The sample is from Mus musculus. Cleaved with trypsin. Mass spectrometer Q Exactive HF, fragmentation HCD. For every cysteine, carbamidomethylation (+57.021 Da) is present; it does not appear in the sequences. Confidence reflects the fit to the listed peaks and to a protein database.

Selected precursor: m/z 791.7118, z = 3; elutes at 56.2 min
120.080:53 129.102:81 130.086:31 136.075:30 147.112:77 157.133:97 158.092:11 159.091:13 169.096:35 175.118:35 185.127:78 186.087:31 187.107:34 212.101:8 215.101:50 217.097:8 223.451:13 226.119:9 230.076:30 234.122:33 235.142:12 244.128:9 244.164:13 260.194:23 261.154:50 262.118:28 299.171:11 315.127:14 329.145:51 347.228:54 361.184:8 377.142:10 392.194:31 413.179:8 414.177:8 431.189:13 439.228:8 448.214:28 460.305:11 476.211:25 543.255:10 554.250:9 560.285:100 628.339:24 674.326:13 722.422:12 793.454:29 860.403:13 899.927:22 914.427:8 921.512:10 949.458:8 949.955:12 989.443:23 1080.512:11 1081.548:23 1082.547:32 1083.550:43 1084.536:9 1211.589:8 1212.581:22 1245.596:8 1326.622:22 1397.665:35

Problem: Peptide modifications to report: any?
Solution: No reportable modification.

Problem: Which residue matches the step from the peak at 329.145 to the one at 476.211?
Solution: Difference 147.066, in line with phenylalanine (F) (residue mass 147.068).

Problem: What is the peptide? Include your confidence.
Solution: VDNFVSTHLDKQEWNPAMNK
Probability correct: 0.99
Other contenders: nothing close

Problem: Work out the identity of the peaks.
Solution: 147.11 y1, 261.15 y2, 392.19 y3, 560.29 y5, 674.33 y6, 860.40 y7, 989.44 y8, 1245.60 y10, 899.93 y15++, 949.46 y16++, 215.10 b2, 329.15 b3, 476.21 b4, 129.10 y1-H2O, 130.09 y1-NH3, 244.13 y2-NH3, 543.26 y5-NH3, 187.11 a2, 448.21 a4, 361.18 internal NFV, 377.14 internal DNF, 414.18 internal NPAM, 439.23 internal STHL, 120.08 Imm-F, 159.09 Imm-W, 949.96 y16++ iso1